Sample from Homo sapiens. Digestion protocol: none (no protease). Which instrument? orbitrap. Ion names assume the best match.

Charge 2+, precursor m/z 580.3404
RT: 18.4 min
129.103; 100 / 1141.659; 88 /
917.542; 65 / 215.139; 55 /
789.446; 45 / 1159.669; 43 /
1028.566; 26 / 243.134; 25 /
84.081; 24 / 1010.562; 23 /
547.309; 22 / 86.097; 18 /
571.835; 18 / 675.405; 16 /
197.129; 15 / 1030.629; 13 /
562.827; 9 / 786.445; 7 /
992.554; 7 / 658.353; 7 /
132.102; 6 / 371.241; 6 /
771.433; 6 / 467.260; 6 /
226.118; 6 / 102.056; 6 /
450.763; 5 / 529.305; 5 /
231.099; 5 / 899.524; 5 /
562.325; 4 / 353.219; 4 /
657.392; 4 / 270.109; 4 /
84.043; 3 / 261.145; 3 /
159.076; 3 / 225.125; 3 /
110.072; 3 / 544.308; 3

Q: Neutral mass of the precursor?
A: The calculation (m/z − 1.00728) × 2 returns 1158.666 Da.

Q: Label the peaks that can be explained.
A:
y1 132.102
y2 261.145
y5 547.309
y6 675.405
y7 789.446
y8 917.542
y9 1030.629
b2 243.134
b6 2+ 371.241
b8 899.524
b9 1028.566
y5-H2O 529.305
y6-H2O 657.392
y7-H2O 771.433
y8-NH3 2+ 450.763
b2-H2O 225.125
b3-H2O 353.219
b4-H2O 467.260
b9-H2O 1010.562
a1 102.056
a2 215.139
prec 1159.669
internal GT 159.076
internal TE 231.099
imm(E-H2O) 84.043
imm(K-NH3) 84.081
imm(L/I) 86.097

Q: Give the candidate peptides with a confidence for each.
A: EIKNKKGTEL - almost certain, 99%

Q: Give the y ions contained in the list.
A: y1, y2, y5, y6, y7, y8 and y9.

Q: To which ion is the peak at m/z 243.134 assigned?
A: The ion observed at m/z 243.134 is b2. It represents the first 2 residues (EI), charge 1+.